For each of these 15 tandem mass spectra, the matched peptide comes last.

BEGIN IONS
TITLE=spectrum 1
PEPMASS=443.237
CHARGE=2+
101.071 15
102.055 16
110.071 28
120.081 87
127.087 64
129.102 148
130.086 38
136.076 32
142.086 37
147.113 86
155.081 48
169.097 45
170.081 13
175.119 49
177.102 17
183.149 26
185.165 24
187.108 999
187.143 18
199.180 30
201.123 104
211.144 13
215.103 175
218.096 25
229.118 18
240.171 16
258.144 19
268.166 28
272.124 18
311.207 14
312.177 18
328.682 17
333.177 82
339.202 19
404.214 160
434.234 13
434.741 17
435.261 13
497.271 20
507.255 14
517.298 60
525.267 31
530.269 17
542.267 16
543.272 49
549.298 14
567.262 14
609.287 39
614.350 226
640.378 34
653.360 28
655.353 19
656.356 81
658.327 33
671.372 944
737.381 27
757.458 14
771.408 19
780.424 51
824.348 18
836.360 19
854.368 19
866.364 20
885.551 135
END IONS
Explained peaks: 147.113 [y1] | 333.177 [y3] | 404.214 [y4] | 517.298 [y5] | 614.350 [y6] | 671.372 [y7] | 215.103 [b2] | 272.124 [b3] | 129.102 [y1-18] | 130.086 [y1-17] | 258.144 [y2-18] | 653.360 [y7-18] | 187.108 [a2] | 434.234 [precursor-18^2] | 127.087 [internal GP-28] | 155.081 [internal GP] | 183.149 [internal PI-28] | 211.144 [internal PI] | 268.166 [internal GPI] | 339.202 [internal GPIA] | 102.055 [immonium E]
Hits: {"DVGPIAGEK": "high, 99%"}
Monoisotopic mass: 884.4603 Da; Bond coverage: 6 of 8

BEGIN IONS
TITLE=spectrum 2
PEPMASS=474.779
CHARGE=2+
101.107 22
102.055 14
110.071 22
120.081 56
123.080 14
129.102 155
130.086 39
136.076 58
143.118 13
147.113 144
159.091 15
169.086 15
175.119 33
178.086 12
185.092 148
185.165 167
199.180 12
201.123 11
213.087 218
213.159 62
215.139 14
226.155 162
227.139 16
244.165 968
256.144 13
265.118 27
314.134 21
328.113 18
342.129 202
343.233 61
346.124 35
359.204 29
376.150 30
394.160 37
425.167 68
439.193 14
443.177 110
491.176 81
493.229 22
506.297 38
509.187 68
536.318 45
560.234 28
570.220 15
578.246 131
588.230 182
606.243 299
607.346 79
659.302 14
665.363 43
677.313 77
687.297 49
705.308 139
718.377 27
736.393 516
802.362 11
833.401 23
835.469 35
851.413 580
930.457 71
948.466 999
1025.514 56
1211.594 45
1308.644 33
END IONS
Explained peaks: 175.119 [y1] | 536.318 [y4] | 665.363 [y5] | 736.393 [y6] | 835.469 [y7] | 213.159 [b2] | 185.165 [a2] | 102.055 [immonium E] | 120.081 [immonium F]
Hits: {"LVAEFTLR": "fairly high, 90%"}
Monoisotopic mass: 947.5440 Da; Bond coverage: 5 of 7

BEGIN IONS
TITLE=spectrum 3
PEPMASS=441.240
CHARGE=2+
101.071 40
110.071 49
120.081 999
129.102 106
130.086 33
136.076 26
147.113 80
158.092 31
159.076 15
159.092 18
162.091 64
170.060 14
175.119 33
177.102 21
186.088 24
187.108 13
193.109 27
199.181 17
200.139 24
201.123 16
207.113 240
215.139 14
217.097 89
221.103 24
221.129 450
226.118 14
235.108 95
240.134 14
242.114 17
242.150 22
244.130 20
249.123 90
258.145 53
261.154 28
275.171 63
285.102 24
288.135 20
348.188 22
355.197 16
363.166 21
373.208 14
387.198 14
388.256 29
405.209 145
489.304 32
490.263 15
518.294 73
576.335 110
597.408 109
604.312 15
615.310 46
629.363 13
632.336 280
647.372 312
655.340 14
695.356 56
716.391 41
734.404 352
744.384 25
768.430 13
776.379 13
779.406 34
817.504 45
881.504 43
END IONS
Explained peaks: 147.113 [y1] | 275.171 [y2] | 388.256 [y3] | 489.304 [y4] | 576.335 [y5] | 647.372 [y6] | 734.404 [y7] | 235.108 [b2] | 129.102 [y1-18] | 130.086 [y1-17] | 258.145 [y2-17] | 629.363 [y6-18] | 716.391 [y7-18] | 217.097 [b2-18] | 288.135 [b3-18] | 207.113 [a2] | 159.076 [internal SA] | 215.139 [internal TL] | 242.150 [internal LQ] | 373.208 [internal ASTL] | 101.071 [immonium Q] | 120.081 [immonium F]
Hits: {"FSASTLQK": "high, 99%"}
Monoisotopic mass: 880.4654 Da; Bond coverage: 7 of 7

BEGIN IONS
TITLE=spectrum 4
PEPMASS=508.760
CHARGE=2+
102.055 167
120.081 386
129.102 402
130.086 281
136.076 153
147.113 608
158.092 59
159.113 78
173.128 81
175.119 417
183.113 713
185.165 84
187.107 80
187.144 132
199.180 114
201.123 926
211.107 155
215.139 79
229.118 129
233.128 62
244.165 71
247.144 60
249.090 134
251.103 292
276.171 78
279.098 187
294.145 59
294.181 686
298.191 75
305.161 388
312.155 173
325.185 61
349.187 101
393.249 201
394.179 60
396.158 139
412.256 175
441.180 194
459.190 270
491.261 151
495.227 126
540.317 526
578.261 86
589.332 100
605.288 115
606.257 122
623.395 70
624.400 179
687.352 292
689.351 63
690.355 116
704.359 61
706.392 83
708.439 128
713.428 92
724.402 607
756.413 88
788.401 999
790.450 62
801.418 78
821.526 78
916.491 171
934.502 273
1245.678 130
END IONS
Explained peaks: 147.113 [y1] | 294.181 [y2] | 393.249 [y3] | 540.317 [y4] | 687.352 [y5] | 788.401 [y6] | 229.118 [b2] | 129.102 [y1-18] | 130.086 [y1-17] | 276.171 [y2-18] | 724.402 [y6-64] | 211.107 [b2-18] | 312.155 [b3-18] | 459.190 [b4-18] | 606.257 [b5-18] | 102.055 [a1] | 201.123 [a2] | 247.144 [internal FV] | 249.090 [internal TM[Oxidation]] | 394.179 [internal M[Oxidation]FV] | 396.158 [internal TM[Oxidation]F] | 495.227 [internal VTM[Oxidation]F] | 120.081 [immonium F]
Hits: {"EVTM[Oxidation]FVFK": "high, 99%"}
Monoisotopic mass: 1015.5049 Da; Bond coverage: 6 of 7

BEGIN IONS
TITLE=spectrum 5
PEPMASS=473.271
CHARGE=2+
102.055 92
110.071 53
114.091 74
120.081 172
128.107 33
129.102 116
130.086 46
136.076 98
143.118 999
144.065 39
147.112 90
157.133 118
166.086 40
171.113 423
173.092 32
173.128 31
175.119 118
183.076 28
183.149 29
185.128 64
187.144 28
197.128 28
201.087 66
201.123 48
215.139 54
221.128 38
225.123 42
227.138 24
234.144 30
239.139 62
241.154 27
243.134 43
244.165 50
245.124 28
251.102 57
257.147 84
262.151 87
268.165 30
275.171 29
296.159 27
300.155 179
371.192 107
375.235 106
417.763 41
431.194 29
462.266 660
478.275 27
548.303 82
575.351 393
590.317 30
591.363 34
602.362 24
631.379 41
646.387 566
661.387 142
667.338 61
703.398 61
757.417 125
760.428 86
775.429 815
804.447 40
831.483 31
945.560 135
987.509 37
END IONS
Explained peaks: 175.119 [y1] | 262.151 [y2] | 375.235 [y3] | 462.266 [y4] | 575.351 [y5] | 646.387 [y6] | 775.429 [y7] | 171.113 [b2] | 300.155 [b3] | 371.192 [b4] | 245.124 [y2-17] | 757.417 [y7-18] | 143.118 [a2] | 157.133 [internal AI-28] | 173.092 [internal EA-28] | 173.128 [internal IS-28] | 183.076 [internal EA-18] | 185.128 [internal AI] | 201.087 [internal EA] | 201.123 [internal IS] | 215.139 [internal IE-28] | 225.123 [internal IE-18] | 243.134 [internal IE] | 102.055 [immonium E]
Hits: {"GIEAISLSR": "high, 99%"}
Monoisotopic mass: 944.5291 Da; Bond coverage: 7 of 8

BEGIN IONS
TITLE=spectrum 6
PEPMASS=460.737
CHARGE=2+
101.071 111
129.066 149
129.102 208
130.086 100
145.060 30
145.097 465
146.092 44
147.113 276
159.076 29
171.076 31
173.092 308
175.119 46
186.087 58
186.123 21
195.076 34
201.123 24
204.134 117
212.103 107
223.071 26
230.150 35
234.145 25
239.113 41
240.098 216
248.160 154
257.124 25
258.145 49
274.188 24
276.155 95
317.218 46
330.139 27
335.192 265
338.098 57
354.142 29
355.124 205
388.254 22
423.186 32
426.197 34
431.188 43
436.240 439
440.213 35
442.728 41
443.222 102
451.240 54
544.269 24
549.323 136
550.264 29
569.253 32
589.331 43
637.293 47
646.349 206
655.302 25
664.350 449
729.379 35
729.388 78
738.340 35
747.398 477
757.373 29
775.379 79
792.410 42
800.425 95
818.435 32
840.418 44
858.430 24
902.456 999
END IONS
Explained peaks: 147.113 [y1] | 248.160 [y2] | 335.192 [y3] | 436.240 [y4] | 549.323 [y5] | 664.350 [y6] | 792.410 [y7] | 257.124 [b2] | 129.102 [y1-18] | 130.086 [y1-17] | 230.150 [y2-18] | 775.379 [y7-17] | 239.113 [b2-18] | 240.098 [b2-17] | 354.142 [b3-18] | 355.124 [b3-17] | 569.253 [b5-17] | 655.302 [b6-18] | 101.071 [a1]
Hits: {"QQDLTSTK": "high, 99%"}
Monoisotopic mass: 919.4611 Da; Bond coverage: 7 of 7

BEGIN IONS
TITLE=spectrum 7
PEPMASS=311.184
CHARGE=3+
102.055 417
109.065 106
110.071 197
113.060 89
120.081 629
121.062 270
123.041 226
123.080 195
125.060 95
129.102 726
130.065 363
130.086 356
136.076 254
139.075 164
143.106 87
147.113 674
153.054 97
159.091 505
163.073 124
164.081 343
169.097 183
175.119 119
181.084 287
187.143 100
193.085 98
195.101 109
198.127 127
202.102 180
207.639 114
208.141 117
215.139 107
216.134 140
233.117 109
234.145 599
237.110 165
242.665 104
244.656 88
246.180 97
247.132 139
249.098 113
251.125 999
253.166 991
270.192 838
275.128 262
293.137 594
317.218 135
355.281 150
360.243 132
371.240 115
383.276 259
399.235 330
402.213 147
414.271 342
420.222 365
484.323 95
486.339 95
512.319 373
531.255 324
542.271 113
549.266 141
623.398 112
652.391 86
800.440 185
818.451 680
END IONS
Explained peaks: 147.113 [y1] | 234.145 [y2] | 420.222 [y3] | 549.266 [y4] | 818.451 [y6] | 270.192 [b2] | 383.276 [b3] | 512.319 [b4] | 129.102 [y1-18] | 130.086 [y1-17] | 216.134 [y2-18] | 109.065 [y2-17^2] | 402.213 [y3-18] | 202.102 [y3-17^2] | 531.255 [y4-18] | 800.440 [y6-18] | 253.166 [b2-17] | 355.281 [a3] | 484.323 [a4] | 399.235 [internal RIE] | 102.055 [immonium E] | 159.091 [immonium W]
Hits: {"LRIEWSK": "high, 99%"}
Monoisotopic mass: 930.5287 Da; Bond coverage: 6 of 6

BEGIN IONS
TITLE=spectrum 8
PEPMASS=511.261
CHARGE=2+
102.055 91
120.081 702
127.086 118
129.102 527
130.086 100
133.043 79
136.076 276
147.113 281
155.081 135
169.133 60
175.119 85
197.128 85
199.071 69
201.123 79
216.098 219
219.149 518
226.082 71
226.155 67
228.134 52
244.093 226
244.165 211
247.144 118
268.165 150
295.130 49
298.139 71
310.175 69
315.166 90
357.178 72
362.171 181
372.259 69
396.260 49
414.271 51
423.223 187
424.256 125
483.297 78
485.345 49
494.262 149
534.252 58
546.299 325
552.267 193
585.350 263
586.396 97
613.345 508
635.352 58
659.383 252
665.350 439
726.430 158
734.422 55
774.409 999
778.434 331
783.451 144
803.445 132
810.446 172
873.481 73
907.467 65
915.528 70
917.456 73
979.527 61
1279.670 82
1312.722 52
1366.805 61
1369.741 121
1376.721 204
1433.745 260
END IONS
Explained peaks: 147.113 [y1] | 423.223 [y3] | 552.267 [y4] | 665.350 [y5] | 778.434 [y6] | 244.093 [b2] | 357.178 [b3] | 129.102 [y1-18] | 130.086 [y1-17] | 534.252 [y4-18] | 226.082 [b2-18] | 216.098 [a2] | 102.055 [immonium E] | 120.081 [immonium F]
Hits: {"NEILEFEK": "high, 99%"}
Monoisotopic mass: 1020.5128 Da; Bond coverage: 5 of 7

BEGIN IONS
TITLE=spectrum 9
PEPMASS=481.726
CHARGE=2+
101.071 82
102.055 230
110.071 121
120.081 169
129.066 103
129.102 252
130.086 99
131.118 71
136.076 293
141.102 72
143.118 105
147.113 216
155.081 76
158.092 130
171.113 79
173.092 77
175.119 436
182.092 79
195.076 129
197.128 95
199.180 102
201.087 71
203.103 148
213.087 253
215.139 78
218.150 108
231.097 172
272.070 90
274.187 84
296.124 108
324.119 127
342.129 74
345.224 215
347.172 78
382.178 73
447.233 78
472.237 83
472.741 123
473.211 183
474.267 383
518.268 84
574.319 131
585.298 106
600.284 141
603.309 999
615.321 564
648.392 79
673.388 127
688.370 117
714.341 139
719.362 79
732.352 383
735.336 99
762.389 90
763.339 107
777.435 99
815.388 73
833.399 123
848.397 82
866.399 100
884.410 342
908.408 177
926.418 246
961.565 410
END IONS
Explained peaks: 175.119 [y1] | 274.187 [y2] | 345.224 [y3] | 474.267 [y4] | 603.309 [y5] | 732.352 [y6] | 833.399 [y7] | 231.097 [b2] | 158.092 [y1-17] | 585.298 [y5-18] | 714.341 [y6-18] | 815.388 [y7-18] | 213.087 [b2-18] | 342.129 [b3-18] | 102.055 [a1] | 203.103 [a2] | 473.211 [precursor-17^2]
Hits: {"[Acetyl]-STEEEAVR": "high, 99%"}
Monoisotopic mass: 961.4353 Da; Bond coverage: 7 of 7

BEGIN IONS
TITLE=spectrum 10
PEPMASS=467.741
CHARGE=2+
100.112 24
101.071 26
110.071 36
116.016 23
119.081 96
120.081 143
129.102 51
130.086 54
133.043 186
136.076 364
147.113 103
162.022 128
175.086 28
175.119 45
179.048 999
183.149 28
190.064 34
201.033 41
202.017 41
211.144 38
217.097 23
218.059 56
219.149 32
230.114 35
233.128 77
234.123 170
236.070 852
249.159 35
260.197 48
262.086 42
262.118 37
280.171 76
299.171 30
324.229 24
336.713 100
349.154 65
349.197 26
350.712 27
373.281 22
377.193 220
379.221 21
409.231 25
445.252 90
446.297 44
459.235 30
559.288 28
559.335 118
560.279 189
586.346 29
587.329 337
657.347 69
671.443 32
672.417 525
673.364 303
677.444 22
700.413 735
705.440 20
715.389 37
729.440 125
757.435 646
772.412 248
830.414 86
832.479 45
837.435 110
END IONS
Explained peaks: 175.119 [y1] | 445.252 [y4] | 560.279 [y5] | 673.364 [y6] | 262.118 [b2] | 234.123 [a2] | 101.071 [immonium Q] | 120.081 [immonium F]
Hits: {"NFLDAAQR": "fairly high, 90%"}
Monoisotopic mass: 933.4668 Da; Bond coverage: 4 of 7

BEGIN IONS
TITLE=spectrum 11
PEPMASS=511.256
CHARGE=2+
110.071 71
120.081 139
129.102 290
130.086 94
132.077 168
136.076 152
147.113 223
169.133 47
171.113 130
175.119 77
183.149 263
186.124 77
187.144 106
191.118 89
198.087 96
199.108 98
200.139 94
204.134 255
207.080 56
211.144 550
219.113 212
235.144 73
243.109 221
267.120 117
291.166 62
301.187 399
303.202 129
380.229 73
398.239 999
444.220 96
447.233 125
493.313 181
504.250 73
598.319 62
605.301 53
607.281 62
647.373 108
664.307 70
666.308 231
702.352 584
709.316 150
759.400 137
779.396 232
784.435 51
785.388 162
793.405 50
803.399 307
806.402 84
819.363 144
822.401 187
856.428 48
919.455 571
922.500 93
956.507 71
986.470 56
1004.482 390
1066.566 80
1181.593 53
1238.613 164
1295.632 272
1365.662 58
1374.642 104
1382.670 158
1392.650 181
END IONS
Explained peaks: 175.119 [y1] | 504.250 [y4] | 605.301 [y5] | 702.352 [y6] | 803.399 [y7] | 219.113 [b2] | 785.388 [y7-18] | 856.428 [y8-18] | 191.118 [a2] | 120.081 [immonium F]
Hits: {"FATPTQSNR": "high, 99%"}
Monoisotopic mass: 1020.4989 Da; Bond coverage: 5 of 8

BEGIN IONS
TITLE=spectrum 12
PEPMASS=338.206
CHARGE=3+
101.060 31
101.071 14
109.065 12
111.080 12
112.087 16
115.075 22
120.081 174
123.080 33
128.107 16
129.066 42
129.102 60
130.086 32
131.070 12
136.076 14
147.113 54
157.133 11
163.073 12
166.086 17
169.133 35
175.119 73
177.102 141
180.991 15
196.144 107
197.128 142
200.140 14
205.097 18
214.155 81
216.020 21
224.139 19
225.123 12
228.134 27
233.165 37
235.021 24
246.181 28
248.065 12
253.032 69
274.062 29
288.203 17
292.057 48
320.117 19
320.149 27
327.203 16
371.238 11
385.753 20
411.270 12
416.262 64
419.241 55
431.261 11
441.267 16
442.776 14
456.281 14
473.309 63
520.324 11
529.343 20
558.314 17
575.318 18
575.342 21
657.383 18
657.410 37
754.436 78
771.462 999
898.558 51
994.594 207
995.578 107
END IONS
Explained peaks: 175.119 [y1] | 419.241 [y3] | 575.342 [y4] | 771.462 [y6] | 442.776 [y7^2] | 558.314 [y4-17] | 657.383 [y5-17] | 754.436 [y6-17] | 224.139 [b2-18] | 225.123 [b2-17] | 101.071 [a1] | 214.155 [a2] | 169.133 [internal PV-28] | 197.128 [internal PV] | 112.087 [immonium R-17] | 120.081 [immonium F]
Hits: {"QIPVRPFR": "high, 99%"}
Monoisotopic mass: 1011.5978 Da; Bond coverage: 5 of 7

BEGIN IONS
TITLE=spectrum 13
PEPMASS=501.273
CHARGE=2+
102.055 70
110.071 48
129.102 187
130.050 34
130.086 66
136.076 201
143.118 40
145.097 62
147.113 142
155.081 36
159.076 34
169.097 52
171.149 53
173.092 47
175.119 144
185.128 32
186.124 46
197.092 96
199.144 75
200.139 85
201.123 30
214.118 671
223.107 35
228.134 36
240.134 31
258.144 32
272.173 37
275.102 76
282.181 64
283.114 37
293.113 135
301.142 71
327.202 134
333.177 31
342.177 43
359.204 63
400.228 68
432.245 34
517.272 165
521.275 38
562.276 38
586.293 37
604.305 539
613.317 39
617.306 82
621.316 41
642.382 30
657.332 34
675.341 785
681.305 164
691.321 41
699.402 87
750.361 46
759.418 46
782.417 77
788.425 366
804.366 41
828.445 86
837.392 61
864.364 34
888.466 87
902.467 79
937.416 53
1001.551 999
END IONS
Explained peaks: 175.119 [y1] | 359.204 [y3] | 517.272 [y5] | 604.305 [y6] | 675.341 [y7] | 788.425 [y8] | 902.467 [y9] | 214.118 [b2] | 327.202 [b3] | 342.177 [y3-17] | 586.293 [y6-18] | 657.332 [y7-18] | 197.092 [b2-17] | 186.124 [a2] | 159.076 [internal AS] | 185.128 [internal IA] | 200.139 [internal NI-28] | 228.134 [internal NI]
Hits: {"VNIASGTPSR": "high, 99%"}
Monoisotopic mass: 1000.5302 Da; Bond coverage: 7 of 9

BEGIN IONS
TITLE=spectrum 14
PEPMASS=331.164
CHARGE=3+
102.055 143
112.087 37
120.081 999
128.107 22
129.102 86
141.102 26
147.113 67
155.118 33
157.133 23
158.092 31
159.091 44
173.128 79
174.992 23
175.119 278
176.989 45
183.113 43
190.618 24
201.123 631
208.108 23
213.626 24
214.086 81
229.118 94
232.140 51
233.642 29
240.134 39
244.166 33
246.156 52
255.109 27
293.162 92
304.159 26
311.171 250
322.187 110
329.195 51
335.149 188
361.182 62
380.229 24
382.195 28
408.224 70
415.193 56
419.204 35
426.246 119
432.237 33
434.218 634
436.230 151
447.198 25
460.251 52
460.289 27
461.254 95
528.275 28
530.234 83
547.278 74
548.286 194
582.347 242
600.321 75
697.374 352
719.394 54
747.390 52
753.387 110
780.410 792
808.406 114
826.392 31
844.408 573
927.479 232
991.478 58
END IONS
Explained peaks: 175.119 [y1] | 232.140 [y2] | 329.195 [y3] | 426.246 [y4] | 213.626 [y4^2] | 582.347 [y5] | 697.374 [y6] | 844.408 [y7] | 158.092 [y1-17] | 780.410 [y7-64] | 826.392 [y7-18] | 991.478 [precursor] | 112.087 [immonium R-17] | 120.081 [immonium F]
Hits: {"FM[Oxidation]DRPPGR": "high, 99%"}
Monoisotopic mass: 990.4705 Da; Bond coverage: 7 of 7

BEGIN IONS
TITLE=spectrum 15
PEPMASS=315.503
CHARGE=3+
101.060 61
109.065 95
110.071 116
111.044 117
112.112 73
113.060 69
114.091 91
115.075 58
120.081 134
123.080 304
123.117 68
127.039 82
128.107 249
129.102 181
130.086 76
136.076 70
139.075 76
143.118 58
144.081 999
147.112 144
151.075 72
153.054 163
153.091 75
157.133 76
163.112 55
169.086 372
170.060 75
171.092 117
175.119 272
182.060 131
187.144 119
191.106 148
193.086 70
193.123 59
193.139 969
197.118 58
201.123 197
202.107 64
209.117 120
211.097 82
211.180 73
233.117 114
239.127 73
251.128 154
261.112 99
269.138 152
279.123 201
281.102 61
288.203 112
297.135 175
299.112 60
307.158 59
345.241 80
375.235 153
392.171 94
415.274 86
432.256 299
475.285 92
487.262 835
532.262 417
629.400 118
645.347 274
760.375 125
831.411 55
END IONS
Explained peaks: 175.119 [y1] | 532.262 [y4] | 645.347 [y5] | 760.375 [y6] | 831.411 [y7] | 157.133 [a2] | 110.071 [immonium H] | 136.076 [immonium Y]
Hits: {"LADLGYHR": "fairly high, 90%"}
Monoisotopic mass: 943.4876 Da; Bond coverage: 5 of 7

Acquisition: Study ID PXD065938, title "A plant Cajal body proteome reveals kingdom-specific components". The sample originates from Nicotiana benthamiana. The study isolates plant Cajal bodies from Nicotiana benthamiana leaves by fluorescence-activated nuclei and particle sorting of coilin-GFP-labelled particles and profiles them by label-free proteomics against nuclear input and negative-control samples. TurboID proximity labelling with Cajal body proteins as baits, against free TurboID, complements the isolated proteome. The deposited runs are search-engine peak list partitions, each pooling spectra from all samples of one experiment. Enzyme used for proteolysis: trypsin. Peaks come from MaxQuant's processed lists, in which most multiply charged fragments are given as 1+.